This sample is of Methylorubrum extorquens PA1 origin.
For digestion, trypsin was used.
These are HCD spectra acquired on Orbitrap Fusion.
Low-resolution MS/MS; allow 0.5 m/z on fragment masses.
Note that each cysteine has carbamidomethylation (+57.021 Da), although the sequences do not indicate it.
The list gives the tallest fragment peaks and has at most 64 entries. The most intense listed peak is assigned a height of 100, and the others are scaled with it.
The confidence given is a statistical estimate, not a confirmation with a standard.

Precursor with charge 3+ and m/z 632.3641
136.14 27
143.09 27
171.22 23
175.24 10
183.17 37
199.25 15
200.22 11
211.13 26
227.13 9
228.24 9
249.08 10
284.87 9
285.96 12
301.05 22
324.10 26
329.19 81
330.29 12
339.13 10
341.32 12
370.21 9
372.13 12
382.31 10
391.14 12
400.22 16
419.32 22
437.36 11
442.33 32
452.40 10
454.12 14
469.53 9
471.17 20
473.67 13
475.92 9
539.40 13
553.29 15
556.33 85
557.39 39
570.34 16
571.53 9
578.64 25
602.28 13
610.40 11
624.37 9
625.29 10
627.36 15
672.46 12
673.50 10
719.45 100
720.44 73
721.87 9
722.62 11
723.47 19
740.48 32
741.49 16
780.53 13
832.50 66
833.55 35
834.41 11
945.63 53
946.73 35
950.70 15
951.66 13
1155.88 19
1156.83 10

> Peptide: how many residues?
It has 18 residues.

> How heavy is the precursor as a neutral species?
The m/z less the proton mass (1.00728), all multiplied by 3, is 1894.070 Da.

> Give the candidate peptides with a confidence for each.
AVNDAVGIPIIIYNIPGR, very strong, 99%

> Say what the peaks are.
136.14: imm. Y, 143.09: a2+ or b3++, 171.22: b2+, 175.24: y1+, 329.19: y3+, 382.31: b4-H2O+, 400.22: b4+, 419.32: b9++, 442.33: y4+, 471.17: b5+, 475.92: b10++, 553.29: b6-NH3+, 556.33: y5+, 557.39: y5+ iso1, 570.34: b6+, 578.64: y10++, 627.36: b7+, 719.45: y6+, 740.48: b8+, 741.49: b8+ iso1, 832.50: y7+, 833.55: y7+ iso1, 945.63: y8+, 946.73: y8+ iso1, 950.70: b10+, 1155.88: y10+, 1156.83: y10+ iso1